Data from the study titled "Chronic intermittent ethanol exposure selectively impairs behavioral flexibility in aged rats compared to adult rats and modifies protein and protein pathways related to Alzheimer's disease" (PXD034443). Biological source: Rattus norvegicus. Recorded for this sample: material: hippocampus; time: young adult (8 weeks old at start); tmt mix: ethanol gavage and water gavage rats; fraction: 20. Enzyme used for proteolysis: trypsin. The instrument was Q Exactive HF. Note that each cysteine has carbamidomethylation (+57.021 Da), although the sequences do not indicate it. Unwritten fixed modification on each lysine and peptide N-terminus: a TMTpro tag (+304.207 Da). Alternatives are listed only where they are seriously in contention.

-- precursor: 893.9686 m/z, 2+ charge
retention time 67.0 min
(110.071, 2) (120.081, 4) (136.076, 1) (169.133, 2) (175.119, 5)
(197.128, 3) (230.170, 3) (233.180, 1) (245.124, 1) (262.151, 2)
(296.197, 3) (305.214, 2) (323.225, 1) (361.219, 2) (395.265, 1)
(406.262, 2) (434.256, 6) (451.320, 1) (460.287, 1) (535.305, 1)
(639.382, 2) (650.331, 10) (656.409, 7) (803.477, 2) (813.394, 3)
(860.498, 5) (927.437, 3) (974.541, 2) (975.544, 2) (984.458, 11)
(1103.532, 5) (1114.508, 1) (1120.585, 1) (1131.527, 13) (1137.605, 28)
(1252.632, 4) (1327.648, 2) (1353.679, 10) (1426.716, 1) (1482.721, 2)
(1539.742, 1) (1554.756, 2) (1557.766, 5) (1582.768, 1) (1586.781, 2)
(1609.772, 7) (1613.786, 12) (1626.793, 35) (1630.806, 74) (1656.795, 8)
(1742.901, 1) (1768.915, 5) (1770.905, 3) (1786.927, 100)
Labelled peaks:
| m/z | ion |
|---|---|
| 175.119 | y1 +R |
| 262.151 | y2 +S |
| 361.219 | y3 +V |
| 460.287 | y4 +V |
| 656.409 | y6 +PV |
| 803.477 | y7 +F |
| 860.498 | y8 +G |
| 974.541 | y9 +N |
| 1137.605 | y10 +Y |
| 1252.632 | y11 +D |
| 1353.679 | y12 +T |
| 434.256 | b1 +E |
| 535.305 | b2 +T |
| 650.331 | b3 +D |
| 813.394 | b4 +Y |
| 927.437 | b5 +N |
| 984.458 | b6 +G |
| 1131.527 | b7 +F |
| 1327.648 | b9 +PV |
| 1426.716 | b10 +V |
| 245.124 | y2-NH3 |
| 639.382 | y6-NH3 |
| 1120.585 | y10-NH3 |
| 1114.508 | b7-NH3 |
| 406.262 | a1 |
| 1103.532 | a7 |
| 1786.927 | parent |
| 296.197 | internal-PVV |
| 395.265 | internal-PVVV |
| 120.081 | F immonium |
| 136.076 | Y immonium |
| 305.214 | whole tag |
| 975.544 | y9 13C |
Proposed peptide: ETDYNGFPVVVSR
Assignment confidence: 99%
Chemical formula: C74[13C]7H124N18[15N]2O25 | Mass error: +0.2 ppm | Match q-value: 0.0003 | Protein: H(+)/Cl(-) exchange transporter 4 (Clcn4, P51794) | Position in protein: 615-627 | Species: Rattus norvegicus | Observed mass: 1785.923 Da | Residues the ladder does not order: P8-V9